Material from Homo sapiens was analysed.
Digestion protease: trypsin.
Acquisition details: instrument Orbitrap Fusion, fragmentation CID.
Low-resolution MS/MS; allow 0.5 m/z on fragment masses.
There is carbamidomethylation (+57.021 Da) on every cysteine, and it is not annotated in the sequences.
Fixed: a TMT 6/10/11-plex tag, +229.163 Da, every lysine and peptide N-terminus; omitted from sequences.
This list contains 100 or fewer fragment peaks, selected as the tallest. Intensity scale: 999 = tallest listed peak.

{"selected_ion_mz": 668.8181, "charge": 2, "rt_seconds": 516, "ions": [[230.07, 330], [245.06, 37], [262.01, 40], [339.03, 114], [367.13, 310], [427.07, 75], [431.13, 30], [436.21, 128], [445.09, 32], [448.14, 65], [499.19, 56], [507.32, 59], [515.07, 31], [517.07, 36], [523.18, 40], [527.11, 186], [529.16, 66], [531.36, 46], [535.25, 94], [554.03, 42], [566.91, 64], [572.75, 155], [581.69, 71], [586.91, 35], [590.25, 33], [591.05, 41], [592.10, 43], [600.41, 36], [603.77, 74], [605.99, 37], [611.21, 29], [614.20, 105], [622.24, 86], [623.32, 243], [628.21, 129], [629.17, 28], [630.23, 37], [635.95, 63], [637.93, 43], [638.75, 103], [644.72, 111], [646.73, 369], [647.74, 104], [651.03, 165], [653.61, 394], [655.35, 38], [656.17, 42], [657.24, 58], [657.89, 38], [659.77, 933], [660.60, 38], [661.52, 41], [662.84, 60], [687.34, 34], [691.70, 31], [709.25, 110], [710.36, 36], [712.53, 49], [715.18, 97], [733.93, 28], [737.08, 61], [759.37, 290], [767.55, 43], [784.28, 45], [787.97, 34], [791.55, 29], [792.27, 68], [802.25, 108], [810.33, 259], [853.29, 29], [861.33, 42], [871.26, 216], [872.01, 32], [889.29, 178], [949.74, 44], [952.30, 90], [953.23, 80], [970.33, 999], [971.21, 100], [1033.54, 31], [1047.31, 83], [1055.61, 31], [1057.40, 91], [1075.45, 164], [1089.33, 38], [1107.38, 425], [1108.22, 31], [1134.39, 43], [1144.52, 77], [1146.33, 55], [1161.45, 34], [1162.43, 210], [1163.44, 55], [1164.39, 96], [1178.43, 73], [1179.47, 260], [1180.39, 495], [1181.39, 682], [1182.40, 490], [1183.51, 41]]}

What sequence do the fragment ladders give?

The precursor ion (m/z 668.8181, charge 2+) has a neutral mass of 1335.622 Da.

With water plus a proton (19.018) as the starting point, the y ladder from the C-terminus reads:
y2 262.01: +242.99 = possibly D + Q, or E + N, or G + W, or R + S
y3 448.14: +186.13 = W
y4 535.25: +87.11 = S
y5 622.24: +86.99 = S
y6 709.25: +87.01 = S
y7 810.33: +101.08 = T
y8 970.33: +160.00 = C(+57.02)
Going from the last y ion to the whole peptide (MH+): 366.30 = H with the terminal +229.16

b-ion series, N-terminus onward, starting at 1.007 (a proton):
b1 367.13: +366.12 = H with the terminal +229.16
b2 527.11: +159.98 = C(+57.02)
b3 628.21: +101.10 = T
b4 715.18: +86.97 = S
b5 802.25: +87.07 = S
b6 889.29: +87.04 = S
b7 1075.45: +186.16 = W
b8 1162.43: +86.98 = S
Step from the last b ion to MH+ less water: 156.19 = R

The peptide assignment is HCTSSSWSR, for which the calculated mass is 1335.619 Da.

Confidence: 99%
Peaks accounted for:
245.06,y2-NH3
262.01,y2
339.03,a1
367.13,b1
431.13,y3-NH3
448.14,y3
499.19,a2
527.11,b2
535.25,y4
622.24,y5
628.21,b3
629.17,b3 isotope
659.77,precursor-H2O^2
709.25,y6
710.36,y6 isotope
715.18,b4
784.28,b5-H2O
792.27,y7-H2O
802.25,b5
810.33,y7
861.33,a6
871.26,b6-H2O
889.29,b6
952.30,y8-H2O
970.33,y8
971.21,y8 isotope
1057.40,b7-H2O
1075.45,b7
1134.39,a8
1144.52,b8-H2O
1162.43,b8
1163.44,b8 isotope